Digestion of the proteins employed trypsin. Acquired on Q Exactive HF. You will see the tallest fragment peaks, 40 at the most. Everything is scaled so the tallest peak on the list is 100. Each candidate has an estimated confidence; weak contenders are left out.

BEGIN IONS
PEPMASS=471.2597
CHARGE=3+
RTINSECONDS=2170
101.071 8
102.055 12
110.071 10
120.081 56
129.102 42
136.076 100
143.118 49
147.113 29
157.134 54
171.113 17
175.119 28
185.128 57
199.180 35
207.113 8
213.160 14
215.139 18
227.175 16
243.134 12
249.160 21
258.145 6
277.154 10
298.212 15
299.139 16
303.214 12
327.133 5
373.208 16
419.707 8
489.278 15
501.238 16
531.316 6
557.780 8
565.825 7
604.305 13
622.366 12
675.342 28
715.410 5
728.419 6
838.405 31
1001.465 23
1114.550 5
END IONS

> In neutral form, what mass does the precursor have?
By the relation M = (m/z − 1.00728) × 3, M is 1410.757 Da.

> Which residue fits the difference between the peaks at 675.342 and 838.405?
The match is tyrosine (Y): gap 163.063, residue mass 163.063.

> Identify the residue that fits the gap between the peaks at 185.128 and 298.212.
The step is 113.084; leucine or isoleucine (L/I) has residue mass 113.084 and matches it.

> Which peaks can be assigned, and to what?
175.119 (y1); 303.214 (y2); 489.278 (y4); 604.305 (y5); 675.342 (y6); 838.405 (y7); 419.707 (y7++); 1001.465 (y8); 501.238 (y8++); 1114.550 (y9); 557.780 (y9++); 185.128 (b2); 298.212 (b3); 157.134 (a2); 199.180 (internal-LL-CO); 227.175 (internal-LL); 249.160 (internal-LY-CO); 258.145 (internal-EK); 277.154 (internal-LY); 299.139 (internal-YY-CO); 327.133 (internal-YY); 102.055 (E immonium); 136.076 (Y immonium)

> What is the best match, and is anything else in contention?
IALLYYADGEKR, probability 0.99

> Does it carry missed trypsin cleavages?
Total missed: 1 (after K11).

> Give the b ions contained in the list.
b2 and b3.

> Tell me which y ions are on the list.
y1, y2, y4, y5, y6, y7, y8 and y9.

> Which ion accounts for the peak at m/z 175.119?
The ion at m/z 175.119 is y1, corresponding to the last residue (R), charge 1+.